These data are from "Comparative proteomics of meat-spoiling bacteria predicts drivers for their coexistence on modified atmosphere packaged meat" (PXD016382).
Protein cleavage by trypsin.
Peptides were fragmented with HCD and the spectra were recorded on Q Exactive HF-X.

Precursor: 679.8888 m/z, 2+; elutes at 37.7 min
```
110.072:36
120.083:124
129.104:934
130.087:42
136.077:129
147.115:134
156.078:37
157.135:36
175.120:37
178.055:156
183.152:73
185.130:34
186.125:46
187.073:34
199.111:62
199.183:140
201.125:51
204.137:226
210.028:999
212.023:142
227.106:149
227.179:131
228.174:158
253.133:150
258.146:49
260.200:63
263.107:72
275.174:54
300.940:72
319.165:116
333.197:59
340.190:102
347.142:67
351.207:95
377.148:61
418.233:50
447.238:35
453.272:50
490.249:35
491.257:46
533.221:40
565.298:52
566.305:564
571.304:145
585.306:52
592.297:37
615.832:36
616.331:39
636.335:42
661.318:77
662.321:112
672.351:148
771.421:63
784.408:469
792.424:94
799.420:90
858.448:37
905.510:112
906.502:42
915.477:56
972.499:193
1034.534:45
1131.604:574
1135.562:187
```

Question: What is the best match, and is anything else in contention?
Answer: KVPELLSSTEQK
Match confidence: 0.99
Also possible: -

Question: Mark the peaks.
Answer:
129.104,y1-18
130.087,y1-17
147.115,y1
228.174,b2
258.146,y2-17
275.174,y2
340.190,int(PEL)
566.305,y10^2
592.297,y5
615.832,y11^2
616.331,y11^2 M+1
661.318,y6-18
662.321,y6-17
792.424,y7
905.510,y8
1034.534,y9
1131.604,y10

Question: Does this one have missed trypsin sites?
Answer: The count is 1, after K1.

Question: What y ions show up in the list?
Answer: y1, y2, y5, y7, y8, y9, y10 and y11.

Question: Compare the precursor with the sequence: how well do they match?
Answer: Taking 679.8799 as the calculated m/z, the error equals +13.1 ppm.

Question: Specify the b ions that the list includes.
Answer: b2.